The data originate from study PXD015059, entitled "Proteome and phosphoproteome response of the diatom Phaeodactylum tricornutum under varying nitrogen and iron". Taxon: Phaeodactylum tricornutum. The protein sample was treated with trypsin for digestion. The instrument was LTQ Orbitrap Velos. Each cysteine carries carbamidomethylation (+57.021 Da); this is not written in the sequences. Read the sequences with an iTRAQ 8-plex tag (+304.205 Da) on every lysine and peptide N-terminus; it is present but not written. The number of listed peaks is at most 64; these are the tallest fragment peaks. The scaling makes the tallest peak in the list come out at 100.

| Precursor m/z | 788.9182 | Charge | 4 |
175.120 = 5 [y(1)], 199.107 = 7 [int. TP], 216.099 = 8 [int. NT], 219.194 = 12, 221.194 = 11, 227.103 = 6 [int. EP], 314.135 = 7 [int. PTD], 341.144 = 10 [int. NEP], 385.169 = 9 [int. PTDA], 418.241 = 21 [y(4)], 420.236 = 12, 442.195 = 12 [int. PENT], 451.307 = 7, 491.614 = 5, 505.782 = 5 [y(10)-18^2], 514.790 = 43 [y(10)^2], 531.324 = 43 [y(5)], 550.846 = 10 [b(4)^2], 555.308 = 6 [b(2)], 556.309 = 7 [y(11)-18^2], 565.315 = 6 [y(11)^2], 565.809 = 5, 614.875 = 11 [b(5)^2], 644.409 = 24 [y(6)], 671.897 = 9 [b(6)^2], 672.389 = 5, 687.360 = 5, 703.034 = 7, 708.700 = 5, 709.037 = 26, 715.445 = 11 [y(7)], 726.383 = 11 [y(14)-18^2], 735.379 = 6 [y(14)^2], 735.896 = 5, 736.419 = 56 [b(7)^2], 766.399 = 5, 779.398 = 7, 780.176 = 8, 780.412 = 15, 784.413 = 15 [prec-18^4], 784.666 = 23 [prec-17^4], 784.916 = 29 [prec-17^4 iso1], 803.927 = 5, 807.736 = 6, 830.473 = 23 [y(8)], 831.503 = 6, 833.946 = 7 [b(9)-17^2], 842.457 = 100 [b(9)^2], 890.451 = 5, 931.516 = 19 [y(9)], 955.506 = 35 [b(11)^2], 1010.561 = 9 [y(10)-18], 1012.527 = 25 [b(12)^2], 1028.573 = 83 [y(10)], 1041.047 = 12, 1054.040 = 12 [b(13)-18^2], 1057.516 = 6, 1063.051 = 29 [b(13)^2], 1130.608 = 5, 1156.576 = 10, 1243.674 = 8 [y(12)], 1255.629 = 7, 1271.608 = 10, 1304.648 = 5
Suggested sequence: SYLKQNEPDPENTPTDAIITAAR
Conf.: 99%
Intensity explained: 78%
Backbone bonds with an ion: 16 of 22
Precursor neutral mass: 3151.644 Da
Residues the ladder does not order: S1-Y2, L3-K4, P8-D9, P10-E11, T20-A22